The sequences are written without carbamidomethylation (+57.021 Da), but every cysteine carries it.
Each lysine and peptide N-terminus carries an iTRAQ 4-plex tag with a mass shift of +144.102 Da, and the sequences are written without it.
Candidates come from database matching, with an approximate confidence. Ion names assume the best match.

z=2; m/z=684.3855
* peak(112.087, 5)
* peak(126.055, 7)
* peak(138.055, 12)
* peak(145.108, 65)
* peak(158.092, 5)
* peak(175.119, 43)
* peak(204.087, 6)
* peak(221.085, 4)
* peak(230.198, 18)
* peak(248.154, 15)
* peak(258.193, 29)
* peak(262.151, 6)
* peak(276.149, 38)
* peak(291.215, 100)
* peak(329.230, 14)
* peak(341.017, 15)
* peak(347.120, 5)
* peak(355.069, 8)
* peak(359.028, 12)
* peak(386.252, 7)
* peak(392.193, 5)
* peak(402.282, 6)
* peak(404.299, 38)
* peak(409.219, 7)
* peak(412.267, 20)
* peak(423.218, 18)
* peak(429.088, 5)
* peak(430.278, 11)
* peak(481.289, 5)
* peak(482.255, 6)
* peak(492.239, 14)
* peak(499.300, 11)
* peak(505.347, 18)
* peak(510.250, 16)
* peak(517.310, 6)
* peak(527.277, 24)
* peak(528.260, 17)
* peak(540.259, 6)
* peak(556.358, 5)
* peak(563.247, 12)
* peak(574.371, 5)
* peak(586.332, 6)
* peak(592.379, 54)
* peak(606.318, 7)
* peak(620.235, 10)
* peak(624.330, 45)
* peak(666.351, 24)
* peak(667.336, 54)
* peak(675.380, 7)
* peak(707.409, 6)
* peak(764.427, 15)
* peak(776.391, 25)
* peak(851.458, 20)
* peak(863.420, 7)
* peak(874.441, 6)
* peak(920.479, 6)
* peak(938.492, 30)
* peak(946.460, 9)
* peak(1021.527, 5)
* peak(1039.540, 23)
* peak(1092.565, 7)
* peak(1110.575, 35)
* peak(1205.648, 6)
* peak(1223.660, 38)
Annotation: 291.215 = y1+ +K, 404.299 = y2+ +I, 505.347 = y3+ +T, 592.379 = y4+ +S, 707.409 = y5+ +D, 764.427 = y6+ +G, 851.458 = y7+ +S, 938.492 = y8+ +S, 1039.540 = y9+ +T, 1110.575 = y10+ +A, 258.193 = b1+ +L, 329.230 = b2+ +A, 430.278 = b3+ +T, 517.310 = b4+ +S, 776.391 = b7+ +SGD, 863.420 = b8+ +S, 574.371 = y4-H2O+, 920.479 = y8-H2O+, 1021.527 = y9-H2O+, 1092.565 = y10-H2O+, 412.267 = b3-H2O+, 499.300 = b4-H2O+, 586.332 = b5-H2O+, 946.460 = b9-H2O+, 230.198 = a1+, 402.282 = a3+, 675.380 = precursor-H2O++, 347.120 = SSGD internal, 145.108 = cleaved tag
Candidate sequences:
#1 LATSSGDSTIK | 99%
Calculated mass: 1366.7547 Da; Error: +1.2 ppm; Explained intensity: 54%; Bond coverage: 10 of 10; Protein: Sperm-associated antigen 16 protein (Spag16, Q8K450); Organism: Mus musculus; Precursor neutral mass: 1366.756 Da

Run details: The sample was prepared from Mus musculus. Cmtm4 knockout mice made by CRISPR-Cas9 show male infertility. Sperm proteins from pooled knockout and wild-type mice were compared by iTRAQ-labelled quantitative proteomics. Recorded for this sample: material: sperm; itraq mix: Cmtm4 knockout and wild type. Peptides were generated by digestion with trypsin. MS instrument: Q Exactive.